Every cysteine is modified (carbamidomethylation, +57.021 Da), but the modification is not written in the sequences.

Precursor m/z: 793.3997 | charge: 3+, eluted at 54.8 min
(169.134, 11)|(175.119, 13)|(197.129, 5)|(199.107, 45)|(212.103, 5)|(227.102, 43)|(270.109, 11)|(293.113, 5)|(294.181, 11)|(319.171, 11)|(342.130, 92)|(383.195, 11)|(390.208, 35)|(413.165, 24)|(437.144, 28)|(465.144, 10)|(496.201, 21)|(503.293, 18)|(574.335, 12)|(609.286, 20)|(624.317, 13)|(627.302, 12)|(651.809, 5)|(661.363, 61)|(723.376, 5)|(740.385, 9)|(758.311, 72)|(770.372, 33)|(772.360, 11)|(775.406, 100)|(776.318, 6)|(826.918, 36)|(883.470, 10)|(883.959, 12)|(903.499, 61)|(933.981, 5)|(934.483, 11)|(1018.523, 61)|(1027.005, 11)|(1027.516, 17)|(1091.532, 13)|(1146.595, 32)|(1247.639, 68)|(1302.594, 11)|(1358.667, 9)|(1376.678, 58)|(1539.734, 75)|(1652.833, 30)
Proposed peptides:
#1 VPEDATLLYETQDKNSAIAGSR [very strong, 99%]
Formula: C101H164N28O38
Intensity explained: 80%
Backbone bonds with an ion: 18 of 21
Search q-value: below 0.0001
Measured neutral mass: 2377.177 Da
Ions assigned:
(169.134, 11) (a2)|(175.119, 13) (y1)|(197.129, 5) (b2)|(199.107, 45) (int PE-CO)|(212.103, 5) (?)|(227.102, 43) (int PE)|(270.109, 11) (?)|(293.113, 5) (int YE)|(294.181, 11) (?)|(319.171, 11) (y3)|(342.130, 92) (int PED)|(383.195, 11) (?)|(390.208, 35) (y4)|(413.165, 24) (int PEDA)|(437.144, 28) (?)|(465.144, 10) (?)|(496.201, 21) (?)|(503.293, 18) (y5)|(574.335, 12) (y6)|(609.286, 20) (?)|(624.317, 13) (y12++)|(627.302, 12) (int PEDATL)|(651.809, 5) (?)|(661.363, 61) (y7)|(723.376, 5) (?)|(740.385, 9) (?)|(758.311, 72) (?)|(770.372, 33) (y14++)|(772.360, 11) (?)|(775.406, 100) (y8)|(776.318, 6) (?)|(826.918, 36) (y15++)|(883.470, 10) (y16++)|(883.959, 12) (?)|(903.499, 61) (y9)|(933.981, 5) (y17++)|(934.483, 11) (?)|(1018.523, 61) (y10)|(1027.005, 11) (y19++)|(1027.516, 17) (y19++ 13C)|(1091.532, 13) (y20++)|(1146.595, 32) (y11)|(1247.639, 68) (y12)|(1302.594, 11) (?)|(1358.667, 9) (y13-H2O)|(1376.678, 58) (y13)|(1539.734, 75) (y14)|(1652.833, 30) (y15)

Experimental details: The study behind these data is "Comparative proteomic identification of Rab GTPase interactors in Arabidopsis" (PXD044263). This sample is of Arabidopsis thaliana origin. Enzyme used for proteolysis: trypsin. Acquisition was done on Q Exactive.